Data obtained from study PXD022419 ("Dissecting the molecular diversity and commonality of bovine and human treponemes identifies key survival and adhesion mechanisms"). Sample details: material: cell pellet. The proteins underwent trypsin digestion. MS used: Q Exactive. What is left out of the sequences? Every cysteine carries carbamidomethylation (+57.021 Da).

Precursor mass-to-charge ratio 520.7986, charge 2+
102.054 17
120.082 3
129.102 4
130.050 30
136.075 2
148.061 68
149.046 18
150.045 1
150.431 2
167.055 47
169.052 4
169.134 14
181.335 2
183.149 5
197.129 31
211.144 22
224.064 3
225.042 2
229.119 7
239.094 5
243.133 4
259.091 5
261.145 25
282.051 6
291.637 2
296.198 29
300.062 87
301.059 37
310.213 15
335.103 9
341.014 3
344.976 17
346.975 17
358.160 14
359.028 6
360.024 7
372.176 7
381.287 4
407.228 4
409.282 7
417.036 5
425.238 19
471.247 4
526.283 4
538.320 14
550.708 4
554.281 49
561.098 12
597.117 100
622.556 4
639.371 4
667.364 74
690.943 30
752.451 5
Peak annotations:
- 148.061: y1 +E
- 261.145: y2 +L
- 211.144: b2 +IP
- 310.213: b3 +V
- 409.282: b4 +V
- 538.320: b5 +E
- 667.364: b6 +E
- 130.050: y1-H2O
- 243.133: y2-H2O
- 183.149: a2
- 381.287: a4
- 639.371: a6
- 296.198: internal-PVV
- 358.160: internal-VEE
- 372.176: internal-EEI
- 425.238: internal-PVVE
- 471.247: internal-VEEI
- 554.281: internal-PVVEE
- 102.054: E immonium
Proposed peptide: IPVVEEILE
Assignment confidence: 0.99
Precursor mass error: +2.4 ppm; Explained intensity: 45%; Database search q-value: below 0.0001; Protein: thymidine phosphorylase (FUT82_12420, A0AAE6IV10); Protein positions: 425-433; Residues whose order the peaks leave open: I1-P2